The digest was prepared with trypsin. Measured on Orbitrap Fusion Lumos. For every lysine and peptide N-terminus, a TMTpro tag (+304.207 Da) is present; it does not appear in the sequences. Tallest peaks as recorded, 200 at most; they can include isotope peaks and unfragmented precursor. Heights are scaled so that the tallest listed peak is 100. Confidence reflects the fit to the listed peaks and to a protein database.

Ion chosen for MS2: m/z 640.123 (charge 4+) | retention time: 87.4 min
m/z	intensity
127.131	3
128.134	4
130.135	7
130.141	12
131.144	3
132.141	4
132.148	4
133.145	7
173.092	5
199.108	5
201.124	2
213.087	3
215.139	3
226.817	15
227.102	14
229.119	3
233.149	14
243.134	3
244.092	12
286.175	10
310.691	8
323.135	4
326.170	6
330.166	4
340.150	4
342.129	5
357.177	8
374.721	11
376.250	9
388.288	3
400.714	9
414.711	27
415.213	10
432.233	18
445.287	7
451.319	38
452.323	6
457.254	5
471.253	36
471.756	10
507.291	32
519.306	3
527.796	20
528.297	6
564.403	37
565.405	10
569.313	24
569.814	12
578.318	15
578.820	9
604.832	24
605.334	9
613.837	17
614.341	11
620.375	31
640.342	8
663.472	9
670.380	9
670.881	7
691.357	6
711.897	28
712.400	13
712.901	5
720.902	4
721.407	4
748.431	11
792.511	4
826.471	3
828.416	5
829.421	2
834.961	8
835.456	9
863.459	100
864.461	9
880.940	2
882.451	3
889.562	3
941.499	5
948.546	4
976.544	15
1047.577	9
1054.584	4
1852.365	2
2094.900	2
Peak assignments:
451.319 y(1) +K
564.403 y(2) +L
663.472 y(3) +V
792.511 y(4) +E
889.562 y(5) +P
445.287 y(5)(2+)
519.306 b(2) +VN[+0.9840]
691.357 b(4) +GD
828.416 b(5) +H
414.711 b(5)(2+)
941.499 b(6) +L
471.253 b(6)(2+)
1054.584 b(7) +I
527.796 b(7)(2+)
578.318 b(8)(2+) +T
613.837 b(9)(2+) +A
670.380 b(10)(2+) +L
720.902 b(11)(2+) +T
834.961 b(13)(2+) +ID
569.313 b(8)-H2O(2+)
604.832 b(9)-H2O(2+)
711.897 b(11)-H2O(2+)
173.092 int(TA)
199.108 int(PE-CO)
201.124 int(ID-CO)
213.087 int(DP)
215.139 int(IT)
227.102 int(PE)
229.119 int(ID)
286.175 int(ITA)
326.170 int(IDP)
330.166 int(TID)
342.129 int(DPE)
127.131 reporter
128.134 reporter
130.135 reporter
130.141 reporter
131.144 reporter
132.141 reporter
132.148 reporter
133.145 reporter
415.213 b(5)(2+) isotope
452.323 y(1) isotope
471.756 b(6)(2+) isotope
528.297 b(7)(2+) isotope
565.405 y(2) isotope
569.814 b(8)-H2O(2+) isotope
578.820 b(8)(2+) isotope
605.334 b(9)-H2O(2+) isotope
614.341 b(9)(2+) isotope
670.881 b(10)(2+) isotope
712.400 b(11)-H2O(2+) isotope
712.901 b(11)-H2O(2+) 2nd isotope
721.407 b(11)(2+) isotope
829.421 b(5) isotope
835.456 b(13)(2+) isotope
Putative peptide: VN[+0.9840]GDHLITALTIDPEVLK
Estimated probability: 95%
Formula: C103[13C]14H195N23[15N]4O35
Explained intensity: 61%
Bonds covered: 14 of 17
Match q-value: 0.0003
Protein: Nucleoid-associated protein Bd3732 (Bd3732, Q6MH31)
Residues: 47-64
Organism: Bdellovibrio bacteriovorus
Precursor neutral mass: 2556.463 Da
Order not shown by the fragments: V1-N2, G3-D4, I12-D13